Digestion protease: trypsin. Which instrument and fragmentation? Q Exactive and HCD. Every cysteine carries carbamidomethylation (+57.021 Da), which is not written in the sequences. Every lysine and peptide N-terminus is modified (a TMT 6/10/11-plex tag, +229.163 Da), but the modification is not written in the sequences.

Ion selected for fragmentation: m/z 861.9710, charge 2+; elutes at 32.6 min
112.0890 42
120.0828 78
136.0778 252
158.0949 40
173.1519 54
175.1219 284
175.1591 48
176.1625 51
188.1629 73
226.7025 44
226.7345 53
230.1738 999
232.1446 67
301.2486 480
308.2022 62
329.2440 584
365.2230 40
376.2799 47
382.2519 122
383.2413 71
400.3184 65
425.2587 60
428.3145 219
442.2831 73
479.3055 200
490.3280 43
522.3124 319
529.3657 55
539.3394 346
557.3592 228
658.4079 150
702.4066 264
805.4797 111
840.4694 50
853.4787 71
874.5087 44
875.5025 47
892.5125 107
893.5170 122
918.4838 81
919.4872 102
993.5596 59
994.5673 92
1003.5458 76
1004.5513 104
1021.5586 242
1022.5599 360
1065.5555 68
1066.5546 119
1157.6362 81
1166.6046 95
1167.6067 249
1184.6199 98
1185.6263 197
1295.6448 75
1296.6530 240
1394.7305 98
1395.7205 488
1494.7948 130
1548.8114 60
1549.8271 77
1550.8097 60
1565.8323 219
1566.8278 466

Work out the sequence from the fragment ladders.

Since the precursor at m/z 861.9710 has charge 2+, its neutral mass is 1721.927 Da.

Stepping through the y ions from the C-terminus, beginning from water plus a proton (19.018):
y1 175.1219: +156.1041 = R
y2 232.1446: +57.0227 = G
y4 442.2831: +210.1385 = possibly L/I + P
y5 539.3394: +97.0563 = P
y6 702.4066: +163.0672 = Y
y8 918.4838: +216.0772 = possibly D + T, or E + S
y9 1065.5555: +147.0717 = F
y10 1166.6046: +101.0491 = T
y11 1295.6448: +129.0402 = E
y12 1394.7305: +99.0857 = V
How far from the last y ion to MH+? 328.20 = V with the terminal +229.16

From a start of one proton (1.007), the b ions read from the N-terminal end:
b1 329.2440: +328.2367 = V with the terminal +229.16
b2 428.3145: +99.0705 = V
b3 557.3592: +129.0447 = E
b4 658.4079: +101.0487 = T
b5 805.4797: +147.0718 = F
b6 892.5125: +87.0328 = S
b7 1021.5586: +129.0461 = E
b8 1184.6199: +163.0613 = Y

Partial sequence: VVETFSEYP(210.1385 Da)GR.

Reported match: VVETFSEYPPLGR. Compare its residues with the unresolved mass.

210.1385 = PL (calculated 210.137)
Peptide mass: 1721.919 Da (calculated).

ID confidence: 0.90
Marked peaks: cleaved tag 230.1738, b1 329.2440, a1 301.2486, y5 539.3394, y5-NH3 522.3124, y1 175.1219, y6 702.4066, imm(Y) 136.0778, b7 1021.5586, b3 557.3592, b2 428.3145, b4 658.4079, b6+i 893.5170, b5 805.4797, b6 892.5125, y12 1394.7305, b8 1184.6199, y10 1166.6046, y8 918.4838, imm(F) 120.0828, b7-H2O 1003.5458, y11 1295.6448, y4 442.2831, y9 1065.5555, y2 232.1446, a2 400.3184, int(PPL) 308.2022, y4-NH3 425.2587, a7 993.5596, a3 529.3657, b6-H2O+i 875.5025, b6-H2O 874.5087, imm(R-NH3) 112.0890, y1-NH3 158.0949, int(PPLG) 365.2230